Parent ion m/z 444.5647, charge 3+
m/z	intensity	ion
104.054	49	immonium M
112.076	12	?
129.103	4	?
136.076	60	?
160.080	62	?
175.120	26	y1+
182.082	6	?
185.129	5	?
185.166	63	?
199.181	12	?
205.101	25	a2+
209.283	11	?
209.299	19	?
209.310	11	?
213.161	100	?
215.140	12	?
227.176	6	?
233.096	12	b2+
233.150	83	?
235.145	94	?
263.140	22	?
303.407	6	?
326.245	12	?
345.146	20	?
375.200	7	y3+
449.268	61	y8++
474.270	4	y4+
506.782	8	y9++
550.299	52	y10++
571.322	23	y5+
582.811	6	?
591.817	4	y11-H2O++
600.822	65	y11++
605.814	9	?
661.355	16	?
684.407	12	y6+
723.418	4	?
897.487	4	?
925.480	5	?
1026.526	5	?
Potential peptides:
1) MTSDGRLPVAER (secure, 99%)
Monoisotopic mass: 1330.6663 Da; Explained intensity: 34%; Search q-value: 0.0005; Protein match: Mitochondrial 2-oxoglutarate/malate carrier protein (Dmel\CG1907, Q9VAJ9); Position in protein: 143-154; Protein's organism: Drosophila melanogaster; Measured neutral mass: 1330.672 Da

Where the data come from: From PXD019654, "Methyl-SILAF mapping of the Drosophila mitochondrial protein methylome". organism=Drosophila melanogaster. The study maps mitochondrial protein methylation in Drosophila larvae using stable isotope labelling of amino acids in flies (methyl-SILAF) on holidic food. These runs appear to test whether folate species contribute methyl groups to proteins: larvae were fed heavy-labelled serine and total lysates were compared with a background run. Digestion protease: trypsin. Tandem mass spectra were obtained by HCD.